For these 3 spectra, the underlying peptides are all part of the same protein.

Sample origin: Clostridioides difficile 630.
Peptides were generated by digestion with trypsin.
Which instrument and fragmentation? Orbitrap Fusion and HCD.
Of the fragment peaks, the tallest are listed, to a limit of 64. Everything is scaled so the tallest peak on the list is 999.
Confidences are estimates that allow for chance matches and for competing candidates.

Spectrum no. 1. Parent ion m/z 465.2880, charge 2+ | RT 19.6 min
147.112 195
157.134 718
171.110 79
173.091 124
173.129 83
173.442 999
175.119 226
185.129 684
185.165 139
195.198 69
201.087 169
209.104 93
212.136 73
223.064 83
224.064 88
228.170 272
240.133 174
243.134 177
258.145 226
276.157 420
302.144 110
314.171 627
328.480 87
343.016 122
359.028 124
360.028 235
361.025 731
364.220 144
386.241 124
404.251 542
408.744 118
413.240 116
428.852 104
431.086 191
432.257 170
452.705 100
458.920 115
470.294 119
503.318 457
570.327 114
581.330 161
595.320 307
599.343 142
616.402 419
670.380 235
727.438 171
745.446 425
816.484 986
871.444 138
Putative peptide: IAELVKEK
Confidence: very strong, 99%
Matched peaks:
147.112 195 y1
157.134 718 a2
171.110 79 ?
173.091 124 int(AE-CO)
173.129 83 ?
173.442 999 ?
175.119 226 ?
185.129 684 b2
185.165 139 ?
195.198 69 ?
201.087 169 int(AE)
209.104 93 ?
212.136 73 ?
223.064 83 ?
224.064 88 ?
228.170 272 int(VK)
240.133 174 ?
243.134 177 int(EL)
258.145 226 y2-H2O
276.157 420 y2
302.144 110 ?
314.171 627 b3
328.480 87 ?
343.016 122 ?
359.028 124 ?
360.028 235 ?
361.025 731 ?
364.220 144 y6-H2O²⁺
386.241 124 y3-H2O
404.251 542 y3
408.744 118 y7²⁺
413.240 116 int(AELV)
428.852 104 ?
431.086 191 ?
432.257 170 ?
452.705 100 ?
458.920 115 ?
470.294 119 int(ELVK)
503.318 457 y4
570.327 114 ?
581.330 161 ?
595.320 307 ?
599.343 142 ?
616.402 419 y5
670.380 235 ?
727.438 171 y6-H2O
745.446 425 y6
816.484 986 y7
871.444 138 ?

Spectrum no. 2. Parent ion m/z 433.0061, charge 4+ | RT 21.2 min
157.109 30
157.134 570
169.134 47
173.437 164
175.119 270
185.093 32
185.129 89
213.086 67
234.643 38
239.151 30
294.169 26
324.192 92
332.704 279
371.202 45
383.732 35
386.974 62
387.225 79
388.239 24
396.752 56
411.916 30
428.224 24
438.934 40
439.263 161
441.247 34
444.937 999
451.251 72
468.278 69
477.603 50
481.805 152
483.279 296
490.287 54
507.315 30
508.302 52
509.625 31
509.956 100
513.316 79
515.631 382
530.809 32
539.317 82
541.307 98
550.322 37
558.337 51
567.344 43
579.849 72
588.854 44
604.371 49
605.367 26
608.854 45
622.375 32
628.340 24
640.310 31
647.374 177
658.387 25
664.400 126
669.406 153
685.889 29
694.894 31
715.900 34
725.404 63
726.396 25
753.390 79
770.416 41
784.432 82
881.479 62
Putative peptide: ALPDVRDGLKPVHRR
Confidence: very strong, 99%
Matched peaks:
157.109 30 y1-H2O
157.134 570 a2
169.134 47 ?
173.437 164 ?
175.119 270 y1
185.093 32 int(PD-CO)
185.129 89 b2
213.086 67 int(PD)
234.643 38 y3²⁺
239.151 30 ?
294.169 26 int(HR)
324.192 92 y5-NH3²⁺
332.704 279 y5²⁺
371.202 45 int(DVR)
383.732 35 ?
386.974 62 y13⁴⁺
387.225 79 y13⁴⁺ 13C
388.239 24 y6-NH3²⁺
396.752 56 y6²⁺
411.916 30 y10³⁺
428.224 24 int(VRDG)
438.934 40 ?
439.263 161 ?
441.247 34 ?
444.937 999 y11³⁺
451.251 72 y3-NH3
468.278 69 y3
477.603 50 ?
481.805 152 y8²⁺
483.279 296 y12³⁺
490.287 54 int(PVHR)
507.315 30 ?
508.302 52 ?
509.625 31 ?
509.956 100 ?
513.316 79 ?
515.631 382 y13³⁺
530.809 32 y9-NH3²⁺
539.317 82 y9²⁺
541.307 98 ?
550.322 37 y4-NH3
558.337 51 ?
567.344 43 y4
579.849 72 ?
588.854 44 ?
604.371 49 ?
605.367 26 ?
608.854 45 y10-NH3²⁺
622.375 32 ?
628.340 24 ?
640.310 31 ?
647.374 177 y5-NH3
658.387 25 y11-NH3²⁺
664.400 126 y5
669.406 153 ?
685.889 29 ?
694.894 31 ?
715.900 34 y12-NH3²⁺
725.404 63 ?
726.396 25 ?
753.390 79 ?
770.416 41 ?
784.432 82 ?
881.479 62 ?

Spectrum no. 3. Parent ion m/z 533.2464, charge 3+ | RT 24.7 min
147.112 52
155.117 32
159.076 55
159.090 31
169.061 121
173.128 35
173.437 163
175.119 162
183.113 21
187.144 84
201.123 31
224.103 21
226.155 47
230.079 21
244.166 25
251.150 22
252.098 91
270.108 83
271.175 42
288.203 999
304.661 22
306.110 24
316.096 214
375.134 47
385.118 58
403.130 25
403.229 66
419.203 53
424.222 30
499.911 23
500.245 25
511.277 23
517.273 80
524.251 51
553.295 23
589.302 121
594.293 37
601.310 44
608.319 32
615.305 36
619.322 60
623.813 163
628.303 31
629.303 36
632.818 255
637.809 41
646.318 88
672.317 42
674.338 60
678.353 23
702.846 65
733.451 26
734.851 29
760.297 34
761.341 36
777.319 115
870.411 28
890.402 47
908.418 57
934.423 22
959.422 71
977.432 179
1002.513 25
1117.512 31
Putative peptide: EGM(ox)SIRFDENDIR
Confidence: very strong, 99%
Matched peaks:
147.112 52 ?
155.117 32 ?
159.076 55 a2
159.090 31 ?
169.061 121 b2-H2O
173.128 35 int(SI-CO)
173.437 163 ?
175.119 162 y1
183.113 21 int(SI-H2O)
187.144 84 ?
201.123 31 int(SI)
224.103 21 ?
226.155 47 ?
230.079 21 int(ND)
244.166 25 ?
251.150 22 ?
252.098 91 ?
270.108 83 b3-CH4SO
271.175 42 y2-NH3
288.203 999 y2
304.661 22 ?
306.110 24 a3
316.096 214 b3-H2O
375.134 47 ?
385.118 58 ?
403.130 25 b4-H2O
403.229 66 y3
419.203 53 b7²⁺
424.222 30 ?
499.911 23 ?
500.245 25 y4-NH3
511.277 23 ?
517.273 80 y4
524.251 51 y8-NH3²⁺
553.295 23 ?
589.302 121 y9²⁺
594.293 37 ?
601.310 44 ?
608.319 32 ?
615.305 36 ?
619.322 60 ?
623.813 163 y10-H2O²⁺
628.303 31 y5-H2O
629.303 36 ?
632.818 255 y10²⁺
637.809 41 ?
646.318 88 y5
672.317 42 b6-H2O
674.338 60 ?
678.353 23 ?
702.846 65 y12-CH4SO²⁺
733.451 26 ?
734.851 29 y12²⁺
760.297 34 ?
761.341 36 y6
777.319 115 ?
870.411 28 ?
890.402 47 y7-H2O
908.418 57 y7
934.423 22 b8-H2O
959.422 71 ?
977.432 179 ?
1002.513 25 ?
1117.512 31 ?

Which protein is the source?
DNA gyrase subunit A (gyrA, Q18C90).

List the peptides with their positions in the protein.
ALPDVRDGLKPVHRR (32-46), IAELVKEK (275-282), EGMSIRFDENDIR (664-676).

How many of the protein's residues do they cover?
Together they cover 36 out of 808 residues (4%).